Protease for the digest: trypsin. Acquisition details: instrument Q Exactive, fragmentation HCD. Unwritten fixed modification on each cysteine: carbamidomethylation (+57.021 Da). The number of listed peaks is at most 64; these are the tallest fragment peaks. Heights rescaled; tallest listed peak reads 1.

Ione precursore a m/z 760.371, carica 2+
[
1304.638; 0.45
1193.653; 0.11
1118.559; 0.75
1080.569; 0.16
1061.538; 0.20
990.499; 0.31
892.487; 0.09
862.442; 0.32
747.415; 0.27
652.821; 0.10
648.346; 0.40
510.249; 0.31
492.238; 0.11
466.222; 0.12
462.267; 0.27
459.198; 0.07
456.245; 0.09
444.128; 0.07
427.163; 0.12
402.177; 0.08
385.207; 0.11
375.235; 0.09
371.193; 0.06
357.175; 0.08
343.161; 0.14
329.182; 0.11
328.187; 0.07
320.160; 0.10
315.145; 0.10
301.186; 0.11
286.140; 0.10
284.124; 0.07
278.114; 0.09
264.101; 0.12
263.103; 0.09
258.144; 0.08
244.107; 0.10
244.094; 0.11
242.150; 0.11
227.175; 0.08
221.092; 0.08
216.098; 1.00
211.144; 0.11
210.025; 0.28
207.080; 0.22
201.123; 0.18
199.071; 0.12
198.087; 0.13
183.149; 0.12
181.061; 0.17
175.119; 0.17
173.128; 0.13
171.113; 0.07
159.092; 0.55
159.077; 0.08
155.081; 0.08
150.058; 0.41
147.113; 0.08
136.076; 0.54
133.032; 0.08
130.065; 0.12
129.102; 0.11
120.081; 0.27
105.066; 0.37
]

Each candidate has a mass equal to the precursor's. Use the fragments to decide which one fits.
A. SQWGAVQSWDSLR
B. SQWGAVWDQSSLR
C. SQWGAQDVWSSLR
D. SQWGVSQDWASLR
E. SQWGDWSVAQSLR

Final answer: C, SQWGAQDVWSSLR.

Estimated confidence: very high, 99%
Peak assignments: 175.12 is y1, 375.24 is y3, 462.27 is y4, 648.35 is y5, 747.42 is y6, 862.44 is y7, 990.50 is y8, 1061.54 is y9, 1118.56 is y10, 1304.64 is y11, 652.82 is y11++, 216.10 is b2, 402.18 is b3, 459.20 is b4, 198.09 is b2-H2O, 199.07 is b2-NH3, 173.13 is internal SL-CO, 201.12 is internal SL, 244.09 is internal QD, 244.11 is internal WG, 315.15 is internal QW, 343.16 is internal QDV, 159.09 is imm. W